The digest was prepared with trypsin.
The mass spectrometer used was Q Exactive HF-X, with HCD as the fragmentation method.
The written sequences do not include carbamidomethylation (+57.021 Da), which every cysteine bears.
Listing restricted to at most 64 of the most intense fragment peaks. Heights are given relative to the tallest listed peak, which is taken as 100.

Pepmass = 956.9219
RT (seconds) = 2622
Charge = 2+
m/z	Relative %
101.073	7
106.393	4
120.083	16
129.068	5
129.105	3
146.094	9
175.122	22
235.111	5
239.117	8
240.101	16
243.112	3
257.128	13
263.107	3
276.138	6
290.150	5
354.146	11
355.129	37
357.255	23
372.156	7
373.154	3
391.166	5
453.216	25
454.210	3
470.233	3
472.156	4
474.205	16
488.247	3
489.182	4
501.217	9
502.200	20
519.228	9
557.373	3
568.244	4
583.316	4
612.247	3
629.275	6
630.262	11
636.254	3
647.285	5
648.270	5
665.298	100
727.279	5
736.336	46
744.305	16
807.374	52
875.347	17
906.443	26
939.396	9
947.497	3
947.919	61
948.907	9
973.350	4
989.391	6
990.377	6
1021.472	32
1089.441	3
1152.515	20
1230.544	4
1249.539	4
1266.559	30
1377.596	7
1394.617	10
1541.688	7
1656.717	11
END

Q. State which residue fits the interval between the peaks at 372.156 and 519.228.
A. For a gap of 147.072, the match is phenylalanine (F), with residue mass 147.068.

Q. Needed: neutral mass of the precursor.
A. Computed: 1911.829 Da. Method: (m/z − 1.00728) × 2.

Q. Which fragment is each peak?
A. 175.122 = y1 +R; 290.150 = y2 +D; 453.216 = y3 +Y; 568.244 = y4 +D; 665.298 = y5 +P; 736.336 = y6 +A; 807.374 = y7 +A; 906.443 = y8 +V; 1021.472 = y9 +D; 1152.515 = y10 +M; 1266.559 = y11 +N; 1394.617 = y12 +Q; 1541.688 = y13 +F; 1656.717 = y14 +D; 257.128 = b2 +QQ; 372.156 = b3 +D; 519.228 = b4 +F; 647.285 = b5 +Q; 648.270 = y5-NH3; 1249.539 = y11-NH3; 1377.596 = y12-NH3; 239.117 = b2-H2O; 240.101 = b2-NH3; 354.146 = b3-H2O; 355.129 = b3-NH3; 501.217 = b4-H2O; 502.200 = b4-NH3; 629.275 = b5-H2O; 630.262 = b5-NH3; 744.305 = b6-NH3; 875.347 = b7-NH3; 989.391 = b8-H2O; 990.377 = b8-NH3; 1089.441 = b9-NH3; 1230.544 = b11-H2O; 101.073 = a1; 947.919 = p-H2O++; 235.111 = int(DF-CO); 243.112 = int(QN); 263.107 = int(DF); 276.138 = int(FQ); 391.166 = int(QDF); 489.182 = int(QNMD); 120.083 = F immonium

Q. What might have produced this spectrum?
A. QQDFQNMDVAAPDYDR
Reliability: 99%

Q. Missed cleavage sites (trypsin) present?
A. Zero.

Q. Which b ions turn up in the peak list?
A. b2, b3, b4 and b5.